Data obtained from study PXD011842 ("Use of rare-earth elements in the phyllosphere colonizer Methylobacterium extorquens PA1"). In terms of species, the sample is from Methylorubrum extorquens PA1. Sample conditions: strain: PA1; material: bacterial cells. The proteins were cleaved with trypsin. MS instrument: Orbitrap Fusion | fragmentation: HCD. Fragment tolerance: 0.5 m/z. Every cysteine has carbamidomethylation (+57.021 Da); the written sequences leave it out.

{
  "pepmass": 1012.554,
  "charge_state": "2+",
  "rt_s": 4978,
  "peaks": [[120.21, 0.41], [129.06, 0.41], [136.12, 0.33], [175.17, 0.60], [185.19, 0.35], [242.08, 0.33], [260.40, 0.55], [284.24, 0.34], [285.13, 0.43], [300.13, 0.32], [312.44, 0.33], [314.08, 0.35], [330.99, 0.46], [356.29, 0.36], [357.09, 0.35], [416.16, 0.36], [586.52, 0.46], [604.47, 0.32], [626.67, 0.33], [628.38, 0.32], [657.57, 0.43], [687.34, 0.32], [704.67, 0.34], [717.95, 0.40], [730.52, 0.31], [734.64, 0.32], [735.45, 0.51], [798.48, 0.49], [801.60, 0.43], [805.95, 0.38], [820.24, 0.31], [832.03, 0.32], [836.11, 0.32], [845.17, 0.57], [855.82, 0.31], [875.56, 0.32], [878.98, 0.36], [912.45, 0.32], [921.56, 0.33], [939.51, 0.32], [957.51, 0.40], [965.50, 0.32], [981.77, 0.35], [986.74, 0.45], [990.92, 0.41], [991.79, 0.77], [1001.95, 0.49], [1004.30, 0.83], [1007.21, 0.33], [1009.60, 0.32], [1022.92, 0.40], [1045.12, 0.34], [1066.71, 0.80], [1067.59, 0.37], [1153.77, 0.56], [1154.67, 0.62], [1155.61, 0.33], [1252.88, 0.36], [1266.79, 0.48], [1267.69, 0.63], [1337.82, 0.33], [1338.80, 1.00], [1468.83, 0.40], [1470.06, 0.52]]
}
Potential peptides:
#1 LSNAGLMALSGAHALSLLER, 0.99
Monoisotopic mass: 2023.0884 Da
Bond coverage: 11 of 19
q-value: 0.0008
Annotation:
y_1	175.17
y_6	730.52
y_7	801.60
y_9	1009.60
y_10	1066.71
y_11	1153.77
y_12	1266.79
y_13	1337.82
y_14	1468.83
y_16^2	820.24
y_17^2	855.82
b_7	687.34
y_10 13C	1067.59